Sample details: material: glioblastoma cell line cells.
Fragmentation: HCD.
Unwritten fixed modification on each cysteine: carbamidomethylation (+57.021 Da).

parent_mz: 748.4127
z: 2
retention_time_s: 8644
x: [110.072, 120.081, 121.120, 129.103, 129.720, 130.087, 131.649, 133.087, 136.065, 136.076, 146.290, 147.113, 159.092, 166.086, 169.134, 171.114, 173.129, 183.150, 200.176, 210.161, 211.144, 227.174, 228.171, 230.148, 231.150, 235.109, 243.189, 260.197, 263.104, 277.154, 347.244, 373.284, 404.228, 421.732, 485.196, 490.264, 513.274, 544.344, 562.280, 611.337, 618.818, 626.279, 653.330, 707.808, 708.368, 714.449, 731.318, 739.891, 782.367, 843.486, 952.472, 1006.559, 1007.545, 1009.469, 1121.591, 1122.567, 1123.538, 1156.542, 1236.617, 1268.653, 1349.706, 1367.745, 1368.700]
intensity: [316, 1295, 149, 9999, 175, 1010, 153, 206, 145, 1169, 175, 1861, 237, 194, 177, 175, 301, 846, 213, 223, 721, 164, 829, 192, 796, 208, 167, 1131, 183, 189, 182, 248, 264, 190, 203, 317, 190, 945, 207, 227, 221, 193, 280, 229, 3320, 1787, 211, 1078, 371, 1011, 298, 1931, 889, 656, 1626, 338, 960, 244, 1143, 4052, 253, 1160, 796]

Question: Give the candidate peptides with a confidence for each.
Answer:
1. KVFDYEGLGNLLK (high)

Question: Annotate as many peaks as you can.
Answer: imm. F (120.081), y(1)-H2O+ (129.103), y(1)-NH3+ (130.087), imm. Y (136.076), y(1)+ (147.113), int GL (171.114), a(2)+ (200.176), b(2)-H2O+ (210.161), b(2)-NH3+ (211.144), int LL (227.174), b(2)+ (228.171), int FD-CO (235.109), y(2)+ (260.197), int FD (263.104), a(3)+ (347.244), y(3)+ (373.284), b(4)+ (490.264), y(5)+ (544.344), b(10)++ (562.280), b(11)++ (618.818), b(5)+ (653.330), y(7)+ (714.449), parent-NH3++ (739.891), b(6)+ (782.367), y(8)+ (843.486), b(8)+ (952.472), y(9)+ (1006.559), y(10)+ (1121.591), b(10)+ (1123.538), b(11)+ (1236.617), y(11)+ (1268.653), b(12)+ (1349.706), y(12)+ (1367.745)

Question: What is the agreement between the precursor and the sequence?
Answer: Since the calculated m/z is 748.4114, the error works out to +1.7 ppm.

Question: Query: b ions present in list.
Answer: b2, b4, b5, b6, b8, b10, b11 and b12.

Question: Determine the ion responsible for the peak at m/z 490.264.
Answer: Ion b(4)+ is the peak at m/z 490.264: the first 4 residues (KVFD), charge 1+.

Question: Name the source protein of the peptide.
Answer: Dedicator of cytokinesis protein 5 (DOCK5, Q9H7D0), residues 1331 to 1343.